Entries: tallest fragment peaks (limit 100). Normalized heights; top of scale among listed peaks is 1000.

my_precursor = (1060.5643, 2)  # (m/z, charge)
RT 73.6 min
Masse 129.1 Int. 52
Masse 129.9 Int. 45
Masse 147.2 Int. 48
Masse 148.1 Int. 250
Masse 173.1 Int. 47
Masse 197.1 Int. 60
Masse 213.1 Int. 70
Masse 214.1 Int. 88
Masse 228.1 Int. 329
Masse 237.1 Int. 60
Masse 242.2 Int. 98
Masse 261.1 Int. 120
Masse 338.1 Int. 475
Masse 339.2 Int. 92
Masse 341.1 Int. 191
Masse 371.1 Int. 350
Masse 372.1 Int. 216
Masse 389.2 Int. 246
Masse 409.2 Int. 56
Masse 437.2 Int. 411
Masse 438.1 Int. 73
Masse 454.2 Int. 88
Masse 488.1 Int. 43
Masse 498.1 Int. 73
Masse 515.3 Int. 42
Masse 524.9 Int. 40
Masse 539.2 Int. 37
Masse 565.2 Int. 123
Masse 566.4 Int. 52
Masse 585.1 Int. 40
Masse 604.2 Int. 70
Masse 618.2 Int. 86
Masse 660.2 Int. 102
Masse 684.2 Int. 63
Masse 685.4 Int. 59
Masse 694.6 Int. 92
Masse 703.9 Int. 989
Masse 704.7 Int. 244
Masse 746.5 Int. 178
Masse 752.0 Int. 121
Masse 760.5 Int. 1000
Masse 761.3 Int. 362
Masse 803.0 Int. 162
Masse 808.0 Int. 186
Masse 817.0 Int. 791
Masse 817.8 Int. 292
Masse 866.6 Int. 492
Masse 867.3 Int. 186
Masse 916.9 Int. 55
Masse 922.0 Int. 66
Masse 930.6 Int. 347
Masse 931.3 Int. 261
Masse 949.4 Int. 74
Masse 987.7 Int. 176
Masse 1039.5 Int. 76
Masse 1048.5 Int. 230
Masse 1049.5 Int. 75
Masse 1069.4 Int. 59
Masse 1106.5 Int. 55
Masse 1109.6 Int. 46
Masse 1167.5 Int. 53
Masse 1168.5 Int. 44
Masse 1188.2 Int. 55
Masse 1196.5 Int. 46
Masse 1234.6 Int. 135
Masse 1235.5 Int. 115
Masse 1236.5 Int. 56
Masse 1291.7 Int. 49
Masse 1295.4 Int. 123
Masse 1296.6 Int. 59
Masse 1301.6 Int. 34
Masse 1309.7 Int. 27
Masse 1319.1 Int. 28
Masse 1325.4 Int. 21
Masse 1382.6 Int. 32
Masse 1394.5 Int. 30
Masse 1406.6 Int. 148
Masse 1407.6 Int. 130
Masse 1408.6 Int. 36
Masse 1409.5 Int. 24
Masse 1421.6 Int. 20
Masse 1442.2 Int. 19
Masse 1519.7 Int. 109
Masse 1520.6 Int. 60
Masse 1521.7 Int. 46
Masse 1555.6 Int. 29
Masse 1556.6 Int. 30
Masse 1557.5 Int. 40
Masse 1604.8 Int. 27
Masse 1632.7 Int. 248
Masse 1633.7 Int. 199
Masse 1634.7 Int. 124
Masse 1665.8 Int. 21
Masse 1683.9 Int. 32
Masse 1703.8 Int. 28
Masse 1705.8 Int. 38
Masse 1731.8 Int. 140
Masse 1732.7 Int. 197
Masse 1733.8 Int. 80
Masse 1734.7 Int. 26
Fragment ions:
  148.1 y1
  261.1 y2
  389.2 y3
  1683.9 y16
  338.1 b3
  437.2 b4
  565.2 b5
  949.4 b9
  1048.5 b10
  1234.6 b12
  1291.7 b13
  1406.6 b14
  703.9 b14++
  1519.7 b15
  760.5 b15++
  1632.7 b16
  817.0 b16++
  1731.8 b17
  866.6 b17++
  930.6 b18++
  371.1 y3-H2O
  1665.8 y16-H2O
  931.3 b9-H2O
  173.1 a2
  409.2 a4
  1604.8 a16
  438.1 b4 isotope
  566.4 b5 isotope
  1049.5 b10 isotope
  1235.5 b12 isotope
  1407.6 b14 isotope
  1520.6 b15 isotope
  1633.7 b16 isotope
Suggested sequence: SLHVKPGETVGEGDLLVQLE
P(correct): 99%
Modified residues: none; Molecular formula: C93H154N24O32; Error: -1.0 ppm; Matched intensity: 58%; Cleavages seen: 13 of 19; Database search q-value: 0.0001; Protein: Propionyl-CoA carboxylase alpha chain, mitochondrial (pcca.L, A0A1L8HH71); Protein positions: 705-724; Organism: Xenopus laevis; Neutral mass: 2119.114 Da

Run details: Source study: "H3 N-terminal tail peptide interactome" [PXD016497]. The specimen is from Xenopus laevis. Sample conditions: material: egg extract; extract: biotinylated H3.3 N-terminal tail peptide pull-down, streptavidin beads. The protein sample was treated with trypsin for digestion. These are HCD spectra acquired on Orbitrap Fusion. Low-resolution MS/MS; allow 0.5 m/z on fragment masses.